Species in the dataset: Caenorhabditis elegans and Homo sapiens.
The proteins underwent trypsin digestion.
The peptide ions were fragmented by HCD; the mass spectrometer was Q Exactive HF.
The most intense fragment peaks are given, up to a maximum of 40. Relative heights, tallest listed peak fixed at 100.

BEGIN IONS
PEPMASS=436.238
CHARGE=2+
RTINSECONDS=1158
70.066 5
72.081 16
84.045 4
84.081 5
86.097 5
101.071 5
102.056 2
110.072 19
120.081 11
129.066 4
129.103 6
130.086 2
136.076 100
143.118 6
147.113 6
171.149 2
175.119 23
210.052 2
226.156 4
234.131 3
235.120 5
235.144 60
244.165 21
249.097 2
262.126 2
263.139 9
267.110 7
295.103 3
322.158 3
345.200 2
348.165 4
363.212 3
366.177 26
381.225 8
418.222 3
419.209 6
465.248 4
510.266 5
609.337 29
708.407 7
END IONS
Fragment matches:
y1 +K	147.113
y2 +P	244.165
y3 +H	381.225
y4 +E	510.266
y5 +V	609.337
y6 +V	708.407
b2 +YV	263.139
y1-H2O	129.103
y1-NH3	130.086
y2-H2O	226.156
y3-H2O	363.212
a2	235.144
internal-HP	235.120
internal-EH-H2O	249.097
internal-EH	267.110
internal-VEH-H2O	348.165
internal-VEH	366.177
internal-VVEH	465.248
imm. P	70.066
imm. V	72.081
imm. E-H2O	84.045
imm. K-NH3	84.081
imm. E	102.056
imm. H	110.072
imm. Y	136.076
Match: YVVEHPK
Probability correct: 99%
PTMs: none
Elemental formula: C41H62N10O11
Calculated mass: 870.4600 Da
Share of listed intensity explained: 82%
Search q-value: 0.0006
Protein: Protein F37C4.5 (CELE_ZK1055.7, O76449)
Taxon: Caenorhabditis elegans
Precursor neutral mass: 870.461 Da
Residues the ladder does not order: none